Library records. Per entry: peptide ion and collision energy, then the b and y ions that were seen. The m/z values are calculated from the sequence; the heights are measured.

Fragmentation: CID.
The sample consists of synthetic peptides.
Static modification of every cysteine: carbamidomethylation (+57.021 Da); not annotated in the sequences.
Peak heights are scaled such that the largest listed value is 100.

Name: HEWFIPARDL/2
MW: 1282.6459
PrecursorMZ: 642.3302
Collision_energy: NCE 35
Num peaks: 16
267.109 40 b2
403.230 2 y3
441.219 1 b7^2
453.188 17 b3
474.267 2 y4
519.269 13 b8^2
571.320 90 y5
573.801 1 y9^2
576.783 41 b9^2
600.257 20 b4
684.404 27 y6
713.341 41 b5
831.472 47 y7
881.430 1 b7
1017.552 100 y8
1146.594 18 y9

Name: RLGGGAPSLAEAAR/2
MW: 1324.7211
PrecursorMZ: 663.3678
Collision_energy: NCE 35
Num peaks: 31
246.156 3 y2
270.192 3 b2
317.193 51 y3
327.214 1 b3
384.235 3 b4
405.235 5 b9^2
407.725 3 y8^2
441.257 23 b5
446.236 4 y4
500.265 4 y11^2
505.275 15 b11^2
512.294 27 b6
517.273 8 y5
540.793 5 b12^2
576.312 1 b13^2
585.317 1 y13^2
609.347 3 b7
630.357 7 y6
696.379 16 b8
717.389 3 y7
809.463 32 b9
814.442 43 y8
880.500 34 b10
885.479 7 y9
942.500 7 y10
999.522 8 y11
1009.543 100 b11
1056.543 50 y12
1080.580 23 b12
1151.617 49 b13
1169.627 50 y13

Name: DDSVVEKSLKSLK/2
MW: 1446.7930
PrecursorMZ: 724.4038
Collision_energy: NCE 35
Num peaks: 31
231.061 5 b2
260.197 7 y2
318.093 12 b3
347.229 23 y3
387.187 2 b7^2
402.271 1 y7^2
417.162 13 b4
466.792 2 y8^2
475.324 8 y4
487.245 2 b9^2
516.230 26 b5
551.293 4 b10^2
565.861 14 y10^2
588.408 10 y5
594.809 8 b11^2
609.377 100 y11^2
645.273 13 b6
651.351 13 b12^2
666.890 93 y12^2
675.440 48 y6
773.368 8 b7
803.535 41 y7
860.400 16 b8
932.578 58 y8
973.484 15 b9
1031.646 68 y9
1101.579 21 b10
1130.714 3 y10
1188.611 7 b11
1217.746 2 y11
1301.695 20 b12

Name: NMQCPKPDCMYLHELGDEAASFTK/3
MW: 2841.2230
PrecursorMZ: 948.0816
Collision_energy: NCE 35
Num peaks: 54
277.153 1 y5^2
312.671 2 y6^2
374.149 14 b3
380.167 5 b6^2
395.229 5 y3
428.694 2 b7^2
434.706 4 y8^2
482.261 10 y4
486.207 4 b8^2
534.180 16 b4
553.298 9 y5
566.223 4 b9^2
584.280 5 y11^2
624.335 14 y6
631.233 6 b5
652.810 30 y12^2
709.352 12 y13^2
713.275 9 b11^2
753.378 31 y7
759.328 6 b6
769.817 8 b12^2
790.883 15 y14^2
838.346 26 b13^2
856.380 15 b7
868.405 25 y8
902.867 100 b14^2
925.426 80 y9
936.419 79 y16^2
959.409 27 b15^2
971.407 15 b8
987.920 12 b16^2
993.932 5 y17^2
1038.510 69 y10
1042.459 34 y18^2
1045.434 40 b17^2
1106.506 18 y19^2
1109.955 16 b18^2
1131.438 11 b9
1145.473 18 b19^2
1155.032 80 y20^2
1167.553 65 y11
1180.992 18 b20^2
1224.508 12 b21^2
1235.048 15 y21^2
1262.479 14 b10
1298.042 9 b22^2
1299.077 21 y22^2
1304.612 32 y12
1348.566 21 b23^2
1364.597 4 y23^2
1417.696 9 y13
1425.542 9 b11
1538.626 21 b12
1580.759 2 y14

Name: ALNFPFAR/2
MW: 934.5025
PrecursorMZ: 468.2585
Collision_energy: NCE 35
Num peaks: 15
175.119 20 y1
185.128 20 b2
246.156 18 y2
299.171 22 b3
319.176 2 y5^2
376.198 22 y6^2
393.224 13 y3
432.740 16 y7^2
446.240 100 b4
490.277 82 y4
543.293 12 b5
637.346 23 y5
690.361 11 b6
751.389 55 y6
761.398 9 b7

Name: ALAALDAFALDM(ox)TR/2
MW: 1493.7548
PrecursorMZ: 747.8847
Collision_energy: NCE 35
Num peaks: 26
256.166 6 b3
276.167 7 y2
327.203 12 b4
423.202 20 y3
440.287 14 b5
538.229 100 y4
555.314 14 b6
584.787 2 y10^2
620.306 4 y11^2
626.351 32 b7
651.313 69 y5
655.824 14 y12^2
712.366 2 y13^2
722.350 87 y6
773.419 42 b8
844.456 60 b9
869.419 72 y7
940.456 34 y8
957.540 66 b10
1055.483 66 y9
1072.567 18 b11
1168.567 22 y10
1219.603 12 b12
1239.604 7 y11
1310.641 4 y12
1320.650 11 b13